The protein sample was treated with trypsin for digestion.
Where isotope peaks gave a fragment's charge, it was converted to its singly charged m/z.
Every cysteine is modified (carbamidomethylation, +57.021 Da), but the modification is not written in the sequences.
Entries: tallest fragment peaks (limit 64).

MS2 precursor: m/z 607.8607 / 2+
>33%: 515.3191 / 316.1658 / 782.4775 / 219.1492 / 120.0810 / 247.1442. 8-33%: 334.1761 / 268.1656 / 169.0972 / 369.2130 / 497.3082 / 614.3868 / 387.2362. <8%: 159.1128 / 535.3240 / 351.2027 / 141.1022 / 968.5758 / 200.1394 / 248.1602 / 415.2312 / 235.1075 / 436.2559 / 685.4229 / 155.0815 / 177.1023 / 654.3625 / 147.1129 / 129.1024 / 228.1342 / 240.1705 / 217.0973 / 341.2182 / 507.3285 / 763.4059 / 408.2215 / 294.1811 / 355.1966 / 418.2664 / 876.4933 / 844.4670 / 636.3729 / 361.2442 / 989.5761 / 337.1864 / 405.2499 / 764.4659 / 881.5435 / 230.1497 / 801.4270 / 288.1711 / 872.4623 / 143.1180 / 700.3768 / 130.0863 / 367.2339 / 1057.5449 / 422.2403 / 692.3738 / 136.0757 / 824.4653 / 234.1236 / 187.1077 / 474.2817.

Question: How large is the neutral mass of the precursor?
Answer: It comes to 1213.707 Da, via (m/z − 1.00728) × 2.

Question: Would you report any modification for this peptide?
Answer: No, there is none to report.

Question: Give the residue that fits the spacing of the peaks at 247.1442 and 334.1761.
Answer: The peaks are 87.0319 apart, matching serine (S) with residue mass 87.0320.

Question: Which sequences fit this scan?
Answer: VFSVPAVPGLTK, 0.99

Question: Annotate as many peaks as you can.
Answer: 120.0810: immonium F; 129.1024: y(1)-18; 130.0863: y(1)-17; 141.1022: internal-PA-28; 147.1129: y(1); 155.0815: internal-PG; 159.1128: internal-SV-28; 169.0972: internal-PA; 187.1077: internal-SV; 217.0973: internal-FS-18; 219.1492: a(2); 230.1497: y(2)-18; 235.1075: internal-FS; 247.1442: b(2); 248.1602: y(2); 268.1656: internal-VPA; 316.1658: b(3)-18; 334.1761: b(3); 355.1966: internal-SVPA; 361.2442: y(3); 367.2339: internal-VPAV; 369.2130: internal-PGLT; 415.2312: b(4)-18; 418.2664: y(4); 422.2403: internal-PAVPG; 497.3082: y(5)-18; 515.3191: y(5); 535.3240: internal-PAVPGL; 614.3868: y(6); 685.4229: y(7); 764.4659: y(8)-18; 782.4775: y(8); 881.5435: y(9); 968.5758: y(10)

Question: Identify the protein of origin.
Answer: Coronin (SFRICE_010396, A0A2H1UZY6, Spodoptera frugiperda), residues 775 to 786 (other genes whose proteins hold it: 1).

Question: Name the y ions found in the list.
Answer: y1, y2, y3, y4, y5, y6, y7, y8, y9 and y10.